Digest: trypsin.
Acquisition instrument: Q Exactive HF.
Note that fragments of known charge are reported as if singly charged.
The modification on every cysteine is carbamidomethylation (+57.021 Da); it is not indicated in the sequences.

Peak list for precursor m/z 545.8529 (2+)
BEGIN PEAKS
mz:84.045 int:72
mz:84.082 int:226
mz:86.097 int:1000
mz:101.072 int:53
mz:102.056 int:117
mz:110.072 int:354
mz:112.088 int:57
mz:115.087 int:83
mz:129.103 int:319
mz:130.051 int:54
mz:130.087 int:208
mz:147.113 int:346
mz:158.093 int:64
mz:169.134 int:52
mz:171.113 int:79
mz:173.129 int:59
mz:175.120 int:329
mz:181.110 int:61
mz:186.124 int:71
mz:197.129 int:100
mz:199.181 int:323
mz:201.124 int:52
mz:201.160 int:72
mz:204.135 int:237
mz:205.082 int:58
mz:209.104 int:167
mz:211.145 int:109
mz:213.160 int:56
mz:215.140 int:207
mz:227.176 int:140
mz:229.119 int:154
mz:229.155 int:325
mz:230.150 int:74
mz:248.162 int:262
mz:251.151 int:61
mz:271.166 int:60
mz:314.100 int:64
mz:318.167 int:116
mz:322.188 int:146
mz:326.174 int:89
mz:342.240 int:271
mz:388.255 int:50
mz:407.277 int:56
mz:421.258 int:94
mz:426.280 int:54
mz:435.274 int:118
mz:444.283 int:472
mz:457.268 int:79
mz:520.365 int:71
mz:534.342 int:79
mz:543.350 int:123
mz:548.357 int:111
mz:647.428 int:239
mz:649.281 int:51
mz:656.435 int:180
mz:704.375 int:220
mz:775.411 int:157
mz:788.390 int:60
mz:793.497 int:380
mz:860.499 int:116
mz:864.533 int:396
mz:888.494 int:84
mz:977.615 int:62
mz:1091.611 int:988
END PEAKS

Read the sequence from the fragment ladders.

A neutral mass of 1089.691 Da follows from the precursor at m/z 545.8529 with charge 2+.

In the y series, reading runs from the C-terminus and begins at water plus a proton (19.018):
y1 147.113: +128.095 = K
y2 248.162: +101.049 = T
y4 444.283: +196.121 = a gap that fits P + V (order open)
y5 543.350: +99.067 = V
y6 656.435: +113.085 = L/I
y7 793.497: +137.062 = H
y8 864.533: +71.036 = A
y9 977.615: +113.082 = L/I
Step from the last y ion to MH+: 113.08 = L/I

b ions read from the N-terminal end; the starting point is a proton (1.007):
b2 227.176: +226.169 = possibly L/I + L/I
b4 435.274: +208.098 = a gap that fits A + H (order open)
b5 548.357: +113.083 = L/I
b6 647.428: +99.071 = V

Combined: LLAHLV[gap 196.121]TK. These steps give only the mass of each gap. Each L may be isoleucine.

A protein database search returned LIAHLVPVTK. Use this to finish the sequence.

The gap of 196.121 is PV, calculated 196.121.
The peptide's calculated mass is 1089.691 Da.

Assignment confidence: 0.99
Peak labels:
- K-NH3 immonium, 84.082
- L/I immonium, 86.097
- H immonium, 110.072
- y1-H2O, 129.103
- y1-NH3, 130.087
- y1, 147.113
- int. VP-CO, 169.134
- int. VT-CO, 173.129
- int. AH-CO, 181.110
- int. VP, 197.129
- a2, 199.181
- int. VT, 201.124
- int. AH, 209.104
- int. LV, 213.160
- b2, 227.176
- y2-H2O, 230.150
- y2, 248.162
- int. HL, 251.151
- int. IAH, 322.188
- a4, 407.277
- int. AHLV, 421.258
- b4, 435.274
- y4, 444.283
- a5, 520.365
- y5, 543.350
- b5, 548.357
- b6, 647.428
- y6, 656.435
- y7, 793.497
- y8, 864.533
- y9, 977.615